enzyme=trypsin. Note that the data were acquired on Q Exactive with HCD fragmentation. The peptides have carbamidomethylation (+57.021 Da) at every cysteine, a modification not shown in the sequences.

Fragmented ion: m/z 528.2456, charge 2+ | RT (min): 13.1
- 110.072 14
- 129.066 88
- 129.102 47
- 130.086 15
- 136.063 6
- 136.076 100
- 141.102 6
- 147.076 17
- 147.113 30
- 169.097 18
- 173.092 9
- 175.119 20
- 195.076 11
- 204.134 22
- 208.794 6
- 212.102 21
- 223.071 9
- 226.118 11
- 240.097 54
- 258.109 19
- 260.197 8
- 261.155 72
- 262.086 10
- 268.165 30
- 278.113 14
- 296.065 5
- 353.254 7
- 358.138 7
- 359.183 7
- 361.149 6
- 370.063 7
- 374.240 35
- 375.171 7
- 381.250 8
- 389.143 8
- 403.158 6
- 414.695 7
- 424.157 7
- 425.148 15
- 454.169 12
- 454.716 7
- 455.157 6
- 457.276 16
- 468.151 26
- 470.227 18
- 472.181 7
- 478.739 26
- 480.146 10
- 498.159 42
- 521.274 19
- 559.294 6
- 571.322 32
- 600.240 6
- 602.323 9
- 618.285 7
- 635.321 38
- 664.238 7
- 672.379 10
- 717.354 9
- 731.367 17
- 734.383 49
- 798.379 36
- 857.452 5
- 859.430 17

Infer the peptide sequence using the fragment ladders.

The neutral mass calculated from the precursor m/z 528.2456 and charge 2+ is 1054.477 Da.

y ions read from the C-terminal end; the starting point is water plus a proton (19.018):
y1 147.113: +128.095 = K
y2 204.134: +57.021 = G
y3 261.155: +57.021 = G
y4 374.240: +113.085 = L/I
y5 521.274: +147.034 = M(+15.99)
y6 635.321: +114.047 = N
y7 798.379: +163.058 = Y
Step from the final y ion to the whole peptide (MH+): 257.10 = perhaps A + W, or E + Q (order unknown)

So far the sequence reads [257.10]YNM(ox)LGGK, with masses in place of the unread parts. L stands for leucine or isoleucine, which have the same mass.

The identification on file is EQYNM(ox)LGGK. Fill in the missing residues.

EQ weighs 257.101, for the gap of 257.10.
Whole peptide: calculated 1054.475 Da, measured 1054.477.

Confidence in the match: 0.99
Marked peaks: {"y1 +K": 147.113, "y2 +G": 204.134, "y3 +G": 261.155, "y4 +L": 374.240, "y5 +M(ox)": 521.274, "y6 +N": 635.321, "y7 +Y": 798.379, "b2 +EQ": 258.109, "y1-H2O": 129.102, "y1-NH3": 130.086, "y5-CH4SO": 457.276, "y6-CH4SO": 571.322, "y6-NH3": 618.285, "y7-CH4SO": 734.383, "b2-H2O": 240.097, "b3-H2O": 403.158, "b5-H2O": 664.238, "int(NM(ox)L)": 375.171, "int(YNM(ox))": 425.148, "immonium Y": 136.076}